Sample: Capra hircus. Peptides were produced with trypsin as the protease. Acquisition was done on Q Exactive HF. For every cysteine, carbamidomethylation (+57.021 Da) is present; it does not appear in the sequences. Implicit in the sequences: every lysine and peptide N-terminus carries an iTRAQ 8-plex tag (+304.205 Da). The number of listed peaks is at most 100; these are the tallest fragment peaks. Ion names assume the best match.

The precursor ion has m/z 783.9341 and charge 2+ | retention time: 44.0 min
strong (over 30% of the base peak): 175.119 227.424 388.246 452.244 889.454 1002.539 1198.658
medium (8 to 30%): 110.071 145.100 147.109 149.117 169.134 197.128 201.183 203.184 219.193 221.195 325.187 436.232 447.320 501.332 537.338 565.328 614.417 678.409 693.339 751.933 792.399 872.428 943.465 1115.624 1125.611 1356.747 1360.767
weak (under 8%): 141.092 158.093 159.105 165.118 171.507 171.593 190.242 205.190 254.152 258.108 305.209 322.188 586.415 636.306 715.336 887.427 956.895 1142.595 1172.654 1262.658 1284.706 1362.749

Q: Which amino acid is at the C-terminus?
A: Arginine, R.

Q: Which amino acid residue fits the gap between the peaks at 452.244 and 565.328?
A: They sit 113.084 apart, and that matches leucine or isoleucine (L/I) (residue mass 113.084).

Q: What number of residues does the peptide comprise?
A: Peptide length = 11 residues.

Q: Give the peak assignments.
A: 175.119 = y1+ | 322.188 = y2+ | 436.232 = y3+ | 636.306 = y5+ | 693.339 = y6+ | 792.399 = y7+ | 889.454 = y8+ | 1002.539 = y9+ | 1115.624 = y10+ | 452.244 = b1+ | 565.328 = b2+ | 678.409 = b3+ | 158.093 = y1-NH3+ | 872.428 = y8-NH3+ | 501.332 = b2-CH4SO+ | 614.417 = b3-CH4SO+ | 537.338 = a2+ | 751.933 = precursor-CH4SO++ | 254.152 = int(PVG) | 258.108 = int(GAE) | 325.187 = int(PVGA)

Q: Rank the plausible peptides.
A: M[+15.9949]ILPVGAENFR - firm

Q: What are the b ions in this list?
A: b1, b2 and b3.